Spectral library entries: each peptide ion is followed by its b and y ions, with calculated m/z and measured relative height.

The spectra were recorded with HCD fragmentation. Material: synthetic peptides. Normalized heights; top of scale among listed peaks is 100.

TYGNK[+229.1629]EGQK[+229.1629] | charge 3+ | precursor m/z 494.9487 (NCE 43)
265.118 14 b2
322.140 7 b3
376.276 74 y1
504.334 21 y2
524.332 33 y5(2+)
561.356 75 y3
581.353 12 y6(2+)
609.864 100 y7(2+)
690.398 25 y4
691.396 12 y8(2+)

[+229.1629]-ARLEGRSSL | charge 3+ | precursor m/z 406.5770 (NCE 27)
132.102 65 y1
219.134 28 y2
229.158 75 b2(2+)
285.700 10 b3(2+)
301.207 12 b1
306.166 5 y3
324.669 5 y6(2+)
350.221 58 b4(2+)
378.732 5 b5(2+)
381.211 18 y7(2+)
456.782 8 b6(2+)
459.262 8 y8(2+)
519.289 100 y5
648.331 43 y6
761.415 22 y7

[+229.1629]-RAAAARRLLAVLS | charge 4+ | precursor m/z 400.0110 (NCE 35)
106.050 20 y1
193.639 2 b1(2+)
219.134 7 y2
328.212 5 b7(3+)
365.907 5 b8(3+)
386.271 2 b1
403.602 29 b9(3+)
413.764 2 b6(2+)
427.281 100 b10(3+)
460.303 35 b11(3+)
491.815 2 b7(2+)
497.998 2 b12(3+)
548.357 2 b8(2+)
604.899 8 b9(2+)
640.417 23 b10(2+)
689.951 4 b11(2+)

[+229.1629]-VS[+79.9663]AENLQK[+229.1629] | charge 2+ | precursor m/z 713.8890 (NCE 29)
329.239 93 b1
376.276 100 y1
496.237 39 b2
504.334 49 y2
567.274 14 b3
617.418 38 y3
696.317 30 b4
731.461 67 y4
810.360 13 b5
860.504 36 y5
923.444 15 b6
931.541 89 y6
1051.502 13 b7
1098.539 17 y7

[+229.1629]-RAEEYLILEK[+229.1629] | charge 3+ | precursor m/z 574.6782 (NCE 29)
293.679 5 b3(2+)
309.705 8 y3(2+)
358.200 14 b4(2+)
366.247 4 y4(2+)
376.276 25 y1
439.732 21 b5(2+)
496.274 84 b6(2+)
504.321 3 y6(2+)
505.318 61 y2
552.816 100 b7(2+)
609.358 51 b8(2+)
618.402 80 y3
673.880 21 b9(2+)
715.394 1 b4
731.486 30 y4
844.570 4 y5
878.457 9 b5
991.541 26 b6
1007.634 4 y6
1104.625 14 b7

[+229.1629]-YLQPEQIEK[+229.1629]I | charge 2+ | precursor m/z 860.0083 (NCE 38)
393.234 100 b1
489.360 38 y2
506.318 81 b2
543.324 2 y7(2+)
618.402 29 y3
634.376 99 b3
731.486 15 y4
794.461 11 b9(2+)
859.545 29 y5
988.530 16 b6
1085.640 76 y7
1101.614 7 b7
1213.699 11 y8
1230.657 7 b8
1326.783 10 y9

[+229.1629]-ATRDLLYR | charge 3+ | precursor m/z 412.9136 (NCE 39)
175.119 88 y1
226.137 1 y3(2+)
279.682 16 b3(2+)
301.207 58 b1
337.195 100 b4(2+)
338.182 60 y2
393.737 37 b5(2+)
402.255 23 b2
418.243 5 y6(2+)
450.279 35 b6(2+)
451.266 63 y3
468.767 10 y7(2+)
531.811 15 b7(2+)
564.350 45 y4
673.383 2 b4
679.377 30 y5
786.467 3 b5

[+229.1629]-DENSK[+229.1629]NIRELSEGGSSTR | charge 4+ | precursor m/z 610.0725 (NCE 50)
175.119 100 y1
254.130 2 y5(2+)
276.167 16 y2
345.197 55 b1
363.199 14 y3
450.231 8 y4
472.605 3 b8(3+)
474.240 29 b2
507.252 7 y5
515.619 1 b9(3+)
516.790 24 b5(2+)
564.274 44 y6
573.811 40 b6(2+)
582.325 2 b11(3+)
588.283 23 b3
625.339 2 b12(3+)
630.353 8 b7(2+)
644.346 3 b13(3+)
675.315 16 b4
693.316 12 y7
698.364 2 y17(3+)
703.355 1 y13(2+)
772.925 2 b9(2+)
780.348 18 y8
893.432 11 y9
937.505 2 b12(2+)
1022.475 7 y10

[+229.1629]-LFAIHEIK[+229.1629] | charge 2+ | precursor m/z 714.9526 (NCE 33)
343.254 64 b1
376.276 100 y1
378.234 18 y4(2+)
406.255 3 b5(2+)
434.776 1 y5(2+)
470.776 4 b6(2+)
489.360 47 y2
490.323 36 b2
527.318 1 b7(2+)
543.829 7 y7(2+)
561.360 67 b3
618.402 36 y3
674.444 52 b4
755.461 56 y4
811.503 14 b5
868.545 15 y5
939.582 13 y6
940.545 24 b6
1053.629 12 b7
1086.651 15 y7